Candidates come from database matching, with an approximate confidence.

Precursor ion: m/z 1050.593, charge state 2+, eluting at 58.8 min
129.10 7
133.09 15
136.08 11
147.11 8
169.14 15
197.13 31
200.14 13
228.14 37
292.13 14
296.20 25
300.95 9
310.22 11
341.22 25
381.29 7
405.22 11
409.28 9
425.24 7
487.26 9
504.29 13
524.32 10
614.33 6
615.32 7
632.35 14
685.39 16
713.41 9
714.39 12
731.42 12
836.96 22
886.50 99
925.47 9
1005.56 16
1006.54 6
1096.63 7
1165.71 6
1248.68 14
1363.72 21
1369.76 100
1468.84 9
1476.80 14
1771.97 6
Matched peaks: 147.11 y1, 1369.76 y13, 685.39 y13^2, 1468.84 y14, 228.14 b2, 341.22 b3, 504.29 b4, 632.35 b5, 731.42 b6, 129.10 y1-18, 487.26 b4-17, 614.33 b5-18, 615.32 b5-17, 714.39 b6-17, 200.14 a2, 169.14 internal-VP-28, 197.13 internal-VP, 292.13 internal-YQ, 405.22 internal-IYQ, 136.08 imm Y
Sequence: QVIYQVPPTWVALTTGQAK
Match probability: 90%
Calculated mass: 2099.1415 Da
Bond coverage: 6 of 18
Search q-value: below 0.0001
Source protein: DUF4811 domain-containing protein (C122C_0279, A0A9Q3SXE7)
Species: Leuconostoc gasicomitatum
Order taken from the database: Q1-V2, P7-A18

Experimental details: Sample details: material: bacterial cells; medium: meat simulation medium; time: exponential growth phase. Cleavage enzyme: trypsin. MS instrument: Q Exactive HF-X | fragmentation: HCD.